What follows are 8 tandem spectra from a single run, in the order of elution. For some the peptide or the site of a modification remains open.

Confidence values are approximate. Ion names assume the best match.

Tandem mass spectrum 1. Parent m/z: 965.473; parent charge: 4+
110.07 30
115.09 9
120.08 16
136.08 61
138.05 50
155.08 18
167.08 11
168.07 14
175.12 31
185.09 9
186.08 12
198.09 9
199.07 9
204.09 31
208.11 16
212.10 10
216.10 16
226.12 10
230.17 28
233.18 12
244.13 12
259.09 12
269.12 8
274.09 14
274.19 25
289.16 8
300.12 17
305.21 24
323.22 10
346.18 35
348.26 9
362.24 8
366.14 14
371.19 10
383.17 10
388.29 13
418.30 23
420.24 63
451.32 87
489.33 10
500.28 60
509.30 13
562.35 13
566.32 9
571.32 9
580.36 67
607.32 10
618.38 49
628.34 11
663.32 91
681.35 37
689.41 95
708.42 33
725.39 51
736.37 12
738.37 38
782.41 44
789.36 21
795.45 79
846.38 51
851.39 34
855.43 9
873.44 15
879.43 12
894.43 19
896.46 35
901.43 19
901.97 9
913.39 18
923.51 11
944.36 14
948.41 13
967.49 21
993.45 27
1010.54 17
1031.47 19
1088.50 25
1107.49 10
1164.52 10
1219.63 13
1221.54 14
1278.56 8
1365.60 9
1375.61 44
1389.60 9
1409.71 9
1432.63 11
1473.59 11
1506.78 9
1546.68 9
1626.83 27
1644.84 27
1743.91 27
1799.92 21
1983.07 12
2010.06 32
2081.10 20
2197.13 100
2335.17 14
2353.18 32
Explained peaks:
451.32: y1 +K(+304.21)
580.36: y2 +E
708.42: y3 +Q
795.45: y4 +S
923.51: y5 +Q
1010.54: y6 +S
1409.71: y11
418.30: b1 +(+304.21)-L
489.33: b2 +A
618.38: b3 +E
689.41: b4 +A
1219.63: b9
1506.78: b12 +SIS
1799.92: b15 +HVG
2010.06: b17 +PI
2081.10: b18 +A
562.35: y2-H2O
198.09: AGS-H2O internal
216.10: AGS internal
226.12: PAG internal
110.07: imm H
305.21: whole tag
Possible identities:
1. (+304.21)-LAEAPSC(+57.02)SVSISHVGPIADSS(+79.97)PAGSSSQSQEK(+304.21) (prob. 0.70)
2. (+304.21)-LAEAPSC(+57.02)SVSISHVGPIADS(+79.97)SPAGSSSQSQEK(+304.21) (prob. 0.20)
Too few site-determining ions to place the modification firmly.

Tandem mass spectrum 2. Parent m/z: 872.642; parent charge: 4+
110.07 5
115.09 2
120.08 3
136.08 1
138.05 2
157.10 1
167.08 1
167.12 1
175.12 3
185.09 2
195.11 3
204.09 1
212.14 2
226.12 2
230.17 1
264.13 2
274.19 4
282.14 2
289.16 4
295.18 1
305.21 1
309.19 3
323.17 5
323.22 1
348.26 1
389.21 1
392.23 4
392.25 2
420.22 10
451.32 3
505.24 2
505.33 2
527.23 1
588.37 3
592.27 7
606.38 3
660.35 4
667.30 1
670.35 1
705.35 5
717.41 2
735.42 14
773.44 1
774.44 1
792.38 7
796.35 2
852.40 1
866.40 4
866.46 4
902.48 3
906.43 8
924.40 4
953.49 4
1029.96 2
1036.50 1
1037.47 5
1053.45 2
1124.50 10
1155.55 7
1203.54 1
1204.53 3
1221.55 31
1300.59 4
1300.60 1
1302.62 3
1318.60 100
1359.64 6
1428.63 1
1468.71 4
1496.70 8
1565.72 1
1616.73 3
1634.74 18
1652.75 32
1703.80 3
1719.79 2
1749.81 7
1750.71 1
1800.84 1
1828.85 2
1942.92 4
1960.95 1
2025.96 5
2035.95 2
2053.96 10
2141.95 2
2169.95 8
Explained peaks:
175.12: y1 +R
289.16: y2 +N
505.24: y4 +SE
592.27: y5 +S
705.35: y6 +L
792.38: y7 +S
906.43: y8 +N
1037.47: y9 +M
1124.50: y10 +S
1221.55: y11 +P
1318.60: y12 +P
392.25: b1 +(+304.21)-S
505.33: b2 +L
606.38: b3 +T
735.42: b4 +E
866.46: b5 +M
953.49: b6 +S
1155.55: b8 +SD
1302.62: b9 +F
1359.64: b10 +G
1496.70: b11 +H
924.40: b14++ +SS(+79.97)P
2169.95: b17 +PPQ
1203.54: y11-H2O
1204.53: y11-NH3
1300.60: y12-H2O
1719.79: y16-H2O
588.37: b3-H2O
717.41: b4-H2O
1565.72: b12-H2O
1652.75: b13-H3PO4
1749.81: b14-H3PO4
1036.50: b17-H3PO4++
1468.71: a11
2141.95: a17
157.10: PS-CO internal
167.08: PS-H2O internal
167.12: PP-CO internal
185.09: PS internal
195.11: PP internal
226.12: PQ internal
264.13: PPS-H2O internal
282.14: PPS internal
323.17: PPQ internal
420.22: PPPQ internal
527.23: PPSMN internal
110.07: imm H
120.08: imm F
305.21: whole tag
Possible identities:
1. (+304.21)-SLTEMSSDFGHSS(+79.97)PPPQPPSMNSLSSENR (prob. 0.60)
2. (+304.21)-SLTEMSSDFGHS(+79.97)SPPPQPPSMNSLSSENR (prob. 0.40)
Too few site-determining ions to place the modification firmly.

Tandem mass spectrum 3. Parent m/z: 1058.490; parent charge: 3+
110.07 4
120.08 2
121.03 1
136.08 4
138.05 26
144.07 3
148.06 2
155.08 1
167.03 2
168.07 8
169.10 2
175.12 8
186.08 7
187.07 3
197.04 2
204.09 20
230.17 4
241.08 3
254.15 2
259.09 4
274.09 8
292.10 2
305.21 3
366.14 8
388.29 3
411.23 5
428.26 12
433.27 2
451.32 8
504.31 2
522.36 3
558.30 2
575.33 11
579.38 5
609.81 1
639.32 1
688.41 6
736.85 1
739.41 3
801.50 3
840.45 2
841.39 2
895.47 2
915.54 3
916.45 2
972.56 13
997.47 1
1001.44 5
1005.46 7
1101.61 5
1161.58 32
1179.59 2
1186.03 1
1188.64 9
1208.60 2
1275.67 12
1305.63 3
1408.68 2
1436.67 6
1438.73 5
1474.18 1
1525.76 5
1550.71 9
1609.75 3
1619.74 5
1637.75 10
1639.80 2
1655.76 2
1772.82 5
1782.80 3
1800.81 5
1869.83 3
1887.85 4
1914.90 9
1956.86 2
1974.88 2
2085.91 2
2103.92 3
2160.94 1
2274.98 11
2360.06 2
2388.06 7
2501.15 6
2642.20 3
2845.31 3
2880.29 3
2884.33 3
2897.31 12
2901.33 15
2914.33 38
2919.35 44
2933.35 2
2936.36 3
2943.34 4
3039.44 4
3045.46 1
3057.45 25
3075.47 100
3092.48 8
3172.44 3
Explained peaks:
175.12: y1 +R
428.26: y4 +PGV
575.33: y5 +F
688.41: y6 +I
801.50: y7 +L
915.54: y8 +N
972.56: y9 +G
1101.61: y10 +E
1188.64: y11 +S
1275.67: y12 +S
1438.73: y13 +Y
1525.76: y14 +S
1639.80: y15 +N
1914.90: y18 +GSM
433.27: b1 +(+304.21)-Q
504.31: b2 +A
411.23: y4-NH3
558.30: y5-NH3
1161.58: b8-H3PO4
609.81: b9-H3PO4++
1305.63: b10-H3PO4
1436.67: b11-H3PO4
1550.71: b12-H3PO4
1637.75: b13-H3PO4
1800.81: b14-H3PO4
1887.85: b15-H3PO4
1974.88: b16-H3PO4
2103.92: b17-H3PO4
2160.94: b18-H3PO4
2274.98: b19-H3PO4
2388.06: b20-H3PO4
2501.15: b21-H3PO4
254.15: PGV internal
120.08: imm F
136.08: imm Y
305.21: whole tag
Possible identities:
1. (+304.21)-QAS(+79.97)RESTDGSMNSYSSEGNLIFPGVR (prob. 0.45)
2. (+304.21)-QASRES(+79.97)TDGSMNSYSSEGNLIFPGVR (prob. 0.40)
3. (+304.21)-QASREST(+79.97)DGSMNSYSSEGNLIFPGVR (prob. 0.10)
Too few site-determining ions to place the modification firmly.

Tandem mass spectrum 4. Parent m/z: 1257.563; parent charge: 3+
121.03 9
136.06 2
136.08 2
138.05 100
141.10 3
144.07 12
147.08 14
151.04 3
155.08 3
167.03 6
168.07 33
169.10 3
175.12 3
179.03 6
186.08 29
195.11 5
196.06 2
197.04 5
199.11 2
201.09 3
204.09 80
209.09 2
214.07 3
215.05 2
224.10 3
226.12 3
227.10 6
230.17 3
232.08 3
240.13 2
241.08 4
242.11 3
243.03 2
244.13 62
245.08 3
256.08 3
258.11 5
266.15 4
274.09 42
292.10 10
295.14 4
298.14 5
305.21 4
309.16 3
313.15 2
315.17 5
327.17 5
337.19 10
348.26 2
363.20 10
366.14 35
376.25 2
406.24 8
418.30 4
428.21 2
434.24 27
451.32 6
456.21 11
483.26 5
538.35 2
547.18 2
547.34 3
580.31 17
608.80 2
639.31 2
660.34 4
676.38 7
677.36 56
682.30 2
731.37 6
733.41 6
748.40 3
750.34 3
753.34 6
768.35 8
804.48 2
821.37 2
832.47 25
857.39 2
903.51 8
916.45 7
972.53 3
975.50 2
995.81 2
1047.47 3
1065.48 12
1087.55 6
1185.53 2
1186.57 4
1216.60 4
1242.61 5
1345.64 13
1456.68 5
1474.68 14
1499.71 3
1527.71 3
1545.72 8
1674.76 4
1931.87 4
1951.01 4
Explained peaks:
147.08: y1 +Q
244.13: y2 +P
315.17: y3 +A
483.26: y5 +PA
580.31: y6 +P
677.36: y7 +P
748.40: y8 +A
418.30: b1 +(+304.21)-L
547.34: b2 +E
676.38: b3 +E
733.41: b4 +G
832.47: b5 +V
903.51: b6 +A
1185.53: b8 +S(+79.97)D
226.12: y2-H2O
227.10: y2-NH3
298.14: y3-NH3
660.34: y7-NH3
731.37: y8-NH3
972.53: b7-H3PO4
1087.55: b8-H3PO4
1216.60: b9-H3PO4
1345.64: b10-H3PO4
1474.68: b11-H3PO4
1545.72: b12-H3PO4
1674.76: b13-H3PO4
1931.87: b16-H3PO4
804.48: a5
224.10: PGS-H2O internal
240.13: PAA internal
242.11: PGS internal
258.11: AEG internal
266.15: APP internal
309.16: PTQ-H2O internal
313.15: PGSA internal
327.17: PTQ internal
337.19: PPAA internal
363.20: APPP internal
434.24: PPPAA internal
456.21: PTQE internal
682.30: PTQEPE internal
305.21: whole tag
Possible identities:
1. (+304.21)-LEEGVAS(+79.97)DEEEAEGAEPGSAPTQEPEAPPPAAPQ (prob. 0.99)
Modifications: a TMTpro tag on the N-terminus and phosphorylation on S7
Chemical formula: C150[13C]7H242N37[15N]2O66P

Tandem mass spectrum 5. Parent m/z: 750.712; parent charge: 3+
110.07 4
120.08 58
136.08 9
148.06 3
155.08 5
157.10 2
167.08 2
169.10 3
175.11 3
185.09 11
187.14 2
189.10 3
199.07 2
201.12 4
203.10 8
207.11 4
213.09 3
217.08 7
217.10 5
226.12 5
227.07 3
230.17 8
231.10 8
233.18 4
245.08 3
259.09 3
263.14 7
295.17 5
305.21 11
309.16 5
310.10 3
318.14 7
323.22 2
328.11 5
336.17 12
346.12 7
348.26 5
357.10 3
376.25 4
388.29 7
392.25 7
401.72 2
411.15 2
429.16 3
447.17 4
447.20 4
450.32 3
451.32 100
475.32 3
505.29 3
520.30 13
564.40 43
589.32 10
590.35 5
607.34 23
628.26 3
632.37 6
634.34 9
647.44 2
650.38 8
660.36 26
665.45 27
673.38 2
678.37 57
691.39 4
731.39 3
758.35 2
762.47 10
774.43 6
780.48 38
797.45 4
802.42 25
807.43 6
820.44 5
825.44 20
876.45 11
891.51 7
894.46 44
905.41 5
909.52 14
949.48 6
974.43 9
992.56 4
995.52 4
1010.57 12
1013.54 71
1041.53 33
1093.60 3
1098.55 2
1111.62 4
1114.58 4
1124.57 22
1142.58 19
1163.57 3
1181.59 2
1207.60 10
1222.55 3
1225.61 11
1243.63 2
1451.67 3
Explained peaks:
451.32: y1 +K(+304.21)
564.40: y2 +L
665.45: y3 +T
780.48: y4 +D
909.52: y5 +E
1010.57: y6 +T
1111.62: y7 +T
392.25: b1 +(+304.21)-S
520.30: b2 +Q
607.34: b3 +S
678.37: b4 +A
825.44: b5 +F
647.44: y3-H2O
762.47: y4-H2O
891.51: y5-H2O
992.56: y6-H2O
1093.60: y7-H2O
589.32: b3-H2O
660.36: b4-H2O
807.43: b5-H2O
894.46: b6-H3PO4
974.43: b6-H2O
1041.53: b7-H3PO4
1142.58: b8-H3PO4
1222.55: b8-H2O
1243.63: b9-H3PO4
650.38: a4
797.45: a5
175.11: TT-CO internal
185.09: TT-H2O internal
199.07: DT-H2O internal
203.10: TT internal
213.09: TE-H2O internal
217.08: DT internal
227.07: ED-H2O internal
231.10: TE internal
245.08: ED internal
328.11: TED-H2O internal
346.12: TED internal
447.17: TTED internal
120.08: imm F
305.21: whole tag
Possible identities:
1. (+304.21)-SQSAFS(+79.97)FTTEDTLK(+304.21) (prob. 0.98)
Modifications: a TMTpro tag on the N-terminus, phosphorylation on S6 and a TMTpro tag on K14
Chemical formula: C84[13C]14H155N18[15N]4O35P

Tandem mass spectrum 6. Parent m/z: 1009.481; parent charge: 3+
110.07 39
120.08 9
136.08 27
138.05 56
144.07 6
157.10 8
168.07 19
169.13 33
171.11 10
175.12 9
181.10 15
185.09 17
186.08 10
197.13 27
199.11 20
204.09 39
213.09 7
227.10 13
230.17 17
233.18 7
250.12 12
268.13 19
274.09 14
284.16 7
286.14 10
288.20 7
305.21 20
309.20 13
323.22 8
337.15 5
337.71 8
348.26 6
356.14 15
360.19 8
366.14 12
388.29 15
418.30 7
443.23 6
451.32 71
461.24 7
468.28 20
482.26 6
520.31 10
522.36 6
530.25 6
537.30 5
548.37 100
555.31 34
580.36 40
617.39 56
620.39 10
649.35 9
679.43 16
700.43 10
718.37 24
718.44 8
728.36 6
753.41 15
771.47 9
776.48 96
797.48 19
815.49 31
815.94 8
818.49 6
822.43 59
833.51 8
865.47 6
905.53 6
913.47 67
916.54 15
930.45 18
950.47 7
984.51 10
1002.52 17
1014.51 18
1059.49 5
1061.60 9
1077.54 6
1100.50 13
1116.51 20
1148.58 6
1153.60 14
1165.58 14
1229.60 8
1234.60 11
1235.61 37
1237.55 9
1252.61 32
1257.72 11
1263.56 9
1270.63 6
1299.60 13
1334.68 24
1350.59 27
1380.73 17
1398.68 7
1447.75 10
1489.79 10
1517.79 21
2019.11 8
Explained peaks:
451.32: y1 +K(+304.21)
548.37: y2 +P
913.47: y5 +PTS(+79.97)
1014.51: y6 +T
468.28: b1 +(+304.21)-Y
555.31: b2 +S
753.41: b4 +PT
617.39: y3-H3PO4
309.20: y3-H3PO4++
718.44: y4-H3PO4
815.49: y5-H3PO4
916.54: y6-H3PO4
537.30: b2-H2O
822.43: b5-H3PO4
1100.50: b7-H2O
1263.56: b8-H2O
1270.63: b9-H3PO4
1350.59: b9-H2O
268.13: SPT-H2O internal
284.16: SPV internal
286.14: SPT internal
360.19: PVY internal
461.24: PVYT internal
482.26: PTSPV internal
136.08: imm Y
305.21: whole tag
Possible identities:
1. (+304.21)-YSPTS(+79.97)PTYSPTSPVYTPTS(+79.97)PK(+304.21) (prob. 0.98)
Modifications: a TMTpro tag on the N-terminus, phosphorylation on S5, phosphorylation on S19 and a TMTpro tag on K21
Chemical formula: C119[13C]14H204N24[15N]4O47P2
Likely interfering peptide: (+304.21)-LTTPTYGDLNHLVSATM(+15.99)SGVTTC(+57.02)LR, charge 3, m/z 1010.19; its peaks: y1 175.12, y2 288.20, b3 620.39, b5 818.49, b8 1153.60, y12 1299.60, b10 1380.73, y13 1398.68, b11 1517.79

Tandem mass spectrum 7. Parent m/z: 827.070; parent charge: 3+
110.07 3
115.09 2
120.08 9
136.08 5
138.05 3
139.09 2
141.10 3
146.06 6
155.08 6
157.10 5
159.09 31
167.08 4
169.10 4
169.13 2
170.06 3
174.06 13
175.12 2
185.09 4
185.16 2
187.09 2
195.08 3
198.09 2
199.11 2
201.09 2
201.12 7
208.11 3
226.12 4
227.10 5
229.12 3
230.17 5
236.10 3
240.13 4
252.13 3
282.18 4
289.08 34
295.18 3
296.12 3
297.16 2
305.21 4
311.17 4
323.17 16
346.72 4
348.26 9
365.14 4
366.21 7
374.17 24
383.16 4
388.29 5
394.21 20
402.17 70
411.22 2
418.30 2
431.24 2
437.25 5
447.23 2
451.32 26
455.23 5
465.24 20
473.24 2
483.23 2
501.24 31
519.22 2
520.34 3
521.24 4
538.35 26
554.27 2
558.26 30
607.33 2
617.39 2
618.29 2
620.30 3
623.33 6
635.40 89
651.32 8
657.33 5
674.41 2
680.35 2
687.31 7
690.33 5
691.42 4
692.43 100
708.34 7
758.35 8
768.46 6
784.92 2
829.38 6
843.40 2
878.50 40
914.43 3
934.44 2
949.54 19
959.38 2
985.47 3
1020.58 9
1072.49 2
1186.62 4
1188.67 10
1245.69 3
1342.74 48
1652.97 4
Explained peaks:
451.32: y1 +K(+304.21)
538.35: y2 +S
635.40: y3 +P
692.43: y4 +G
346.72: y4++
878.50: y5 +W
949.54: y6 +A
1020.58: y7 +A
1188.67: y9 +PA
1245.69: y10 +G
1342.74: y11 +P
784.92: y13++ +PE
174.06: b1 +(+42.01)-M
289.08: b2 +D
402.17: b3 +L
501.24: b4 +V
558.26: b5 +G
657.33: b6 +V
520.34: y2-H2O
617.39: y3-H2O
674.41: y4-H2O
431.24: y5-NH3++
483.23: b4-H2O
146.06: a1
374.17: a3
473.24: a4
141.10: PA-CO internal
155.08: PG internal
157.10: VG internal
167.08: PS-H2O internal
169.10: PA internal
185.09: PS internal
199.11: PE-CO internal
201.12: DL-CO internal
226.12: GPA internal
227.10: PE internal
229.12: DL internal
240.13: PAA internal
252.13: PGP internal
297.16: GPAA internal
311.17: PAAA internal
323.17: PGPA internal
394.21: PGPAA internal
465.24: PGPAAA internal
554.27: PAAAWG internal
159.09: imm W
305.21: whole tag
Possible identities:
1. (+42.01)-MDLVGVSS(+79.97)PEPGPAAAWGPSK(+304.21) (prob. 0.80)
2. (+42.01)-MDLVGVS(+79.97)SPEPGPAAAWGPSK(+304.21) (prob. 0.20)
Too few site-determining ions to place the modification firmly.

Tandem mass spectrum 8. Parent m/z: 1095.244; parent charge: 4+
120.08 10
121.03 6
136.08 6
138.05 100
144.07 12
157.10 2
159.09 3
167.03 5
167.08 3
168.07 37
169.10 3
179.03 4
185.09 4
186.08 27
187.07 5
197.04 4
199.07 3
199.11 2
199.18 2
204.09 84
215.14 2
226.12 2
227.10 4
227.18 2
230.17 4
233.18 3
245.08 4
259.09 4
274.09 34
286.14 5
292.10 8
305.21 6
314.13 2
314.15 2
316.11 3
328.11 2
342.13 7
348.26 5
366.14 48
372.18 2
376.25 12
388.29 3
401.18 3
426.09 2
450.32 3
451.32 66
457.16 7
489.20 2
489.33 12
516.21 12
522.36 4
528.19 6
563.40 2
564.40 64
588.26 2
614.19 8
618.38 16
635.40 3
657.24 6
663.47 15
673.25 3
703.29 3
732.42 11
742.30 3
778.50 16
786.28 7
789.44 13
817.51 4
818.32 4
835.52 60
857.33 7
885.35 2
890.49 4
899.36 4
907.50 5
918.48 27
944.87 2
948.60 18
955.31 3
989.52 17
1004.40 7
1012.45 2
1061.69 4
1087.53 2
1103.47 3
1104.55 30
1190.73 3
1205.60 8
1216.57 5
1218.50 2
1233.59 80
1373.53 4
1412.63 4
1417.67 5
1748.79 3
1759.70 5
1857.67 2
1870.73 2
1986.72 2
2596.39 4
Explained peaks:
451.32: y1 +K(+304.21)
564.40: y2 +L
663.47: y3 +V
778.50: y4 +D
835.52: y5 +G
948.60: y6 +L
1061.69: y7 +L
1190.73: y8 +E
376.25: b1 +(+304.21)-A
489.33: b2 +L
618.38: b3 +E
732.42: b4 +N
789.44: b5 +G
918.48: b6 +E
989.52: b7 +A
1104.55: b8 +D
1233.59: b9 +E
1417.67: b11 +PS
817.51: y5-H2O
1087.53: b8-NH3
1216.57: b9-NH3
1748.79: b14-H3PO4
348.26: a1
890.49: a6
1205.60: a9
157.10: PS-CO internal
167.08: PS-H2O internal
185.09: PS internal
187.07: GE internal
199.11: EP-CO internal
199.18: LL-CO internal
227.10: EP internal
227.18: LL internal
245.08: DE internal
259.09: EE internal
286.14: LGD internal
314.13: EPS internal
316.11: EAD internal
342.13: DEP internal
372.18: EEL internal
426.09: S(+79.97)EE internal
457.16: DPED internal
489.20: PEDF internal
588.26: PEDFV internal
614.19: PSFS(+79.97)D internal
703.29: PEDFVD internal
120.08: imm F
305.21: whole tag
Possible identities:
1. (+304.21)-ALENGEADEPSFS(+79.97)DPEDFVDDVS(+79.97)EEELLGDVLK(+304.21) (prob. 0.90)
2. (+304.21)-ALENGEADEPS(+79.97)FSDPEDFVDDVS(+79.97)EEELLGDVLK(+304.21) (prob. 0.05)
Too few site-determining ions to place the modification firmly.
Modifications: a TMTpro tag on the N-terminus, phosphorylation on S13, phosphorylation on S23 and a TMTpro tag on K33
Chemical formula: C171[13C]14H285N37[15N]4O76P2

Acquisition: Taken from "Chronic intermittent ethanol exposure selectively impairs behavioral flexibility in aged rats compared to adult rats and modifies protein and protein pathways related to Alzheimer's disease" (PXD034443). The sample originates from Rattus norvegicus. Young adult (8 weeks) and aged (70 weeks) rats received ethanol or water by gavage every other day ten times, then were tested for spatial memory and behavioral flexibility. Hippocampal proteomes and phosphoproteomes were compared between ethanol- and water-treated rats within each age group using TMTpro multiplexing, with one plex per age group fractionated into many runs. Enzyme: trypsin. Source instrument: Q Exactive HF.